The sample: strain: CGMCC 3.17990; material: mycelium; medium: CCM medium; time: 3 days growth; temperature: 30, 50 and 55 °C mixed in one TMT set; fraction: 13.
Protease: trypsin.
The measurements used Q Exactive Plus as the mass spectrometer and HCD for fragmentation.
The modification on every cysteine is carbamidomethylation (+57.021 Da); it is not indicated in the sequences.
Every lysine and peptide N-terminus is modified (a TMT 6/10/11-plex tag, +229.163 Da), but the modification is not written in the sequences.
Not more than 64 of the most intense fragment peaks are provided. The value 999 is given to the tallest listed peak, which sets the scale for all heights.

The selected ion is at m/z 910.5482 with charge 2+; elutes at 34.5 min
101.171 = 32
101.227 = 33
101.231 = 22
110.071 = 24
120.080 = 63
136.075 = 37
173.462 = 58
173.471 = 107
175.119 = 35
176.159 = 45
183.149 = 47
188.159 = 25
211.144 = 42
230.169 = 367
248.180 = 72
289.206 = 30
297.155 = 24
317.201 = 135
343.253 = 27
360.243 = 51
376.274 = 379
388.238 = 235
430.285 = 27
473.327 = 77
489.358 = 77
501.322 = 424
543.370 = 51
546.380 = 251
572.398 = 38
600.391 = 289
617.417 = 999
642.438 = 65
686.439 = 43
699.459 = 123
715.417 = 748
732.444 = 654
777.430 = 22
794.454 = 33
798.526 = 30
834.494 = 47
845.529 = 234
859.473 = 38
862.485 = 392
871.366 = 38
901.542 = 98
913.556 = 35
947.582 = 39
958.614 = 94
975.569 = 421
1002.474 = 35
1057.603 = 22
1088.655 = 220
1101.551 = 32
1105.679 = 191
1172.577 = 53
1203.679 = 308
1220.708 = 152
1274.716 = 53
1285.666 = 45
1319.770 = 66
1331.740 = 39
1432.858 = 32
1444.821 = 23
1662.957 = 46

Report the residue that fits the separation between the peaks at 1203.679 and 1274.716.
The spacing comes out at 71.037. That corresponds to alanine (A), residue mass 71.037.

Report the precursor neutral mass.
1819.082 Da, from (m/z − 1.00728) × 2.

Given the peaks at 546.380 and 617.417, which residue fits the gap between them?
Gap 71.037: alanine (A), residue mass 71.037.

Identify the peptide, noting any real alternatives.
SALVDFLIN(deam)AGIK (high, 99%)

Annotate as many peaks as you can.
120.080  imm F
230.169  intact tag
289.206  a1
317.201  b1
360.243  a2
376.274  y1
388.238  b2
473.327  a3
489.358  y2
501.322  b3
546.380  y3
572.398  a4
600.391  b4
617.417  y4
715.417  b5
732.444  y5
834.494  a6
845.529  y6
862.485  b6
901.542  parent-H2O++
958.614  y7
975.569  b7
1088.655  b8
1105.679  y8
1203.679  b9
1220.708  y9
1274.716  b10
1319.770  y10
1331.740  b11
1432.858  y11
1444.821  b12

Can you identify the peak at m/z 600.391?
The m/z 600.391 peak is b4, meaning the first 4 residues (SALV), charge 1+.

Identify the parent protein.
inositol-3-phosphate synthase (CTHT_0052500, G0SDP4, Chaetomium thermophilum), residues 352 to 364.

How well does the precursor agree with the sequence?
Using the theoretical m/z of 910.5503, one obtains an error of -2.3 ppm.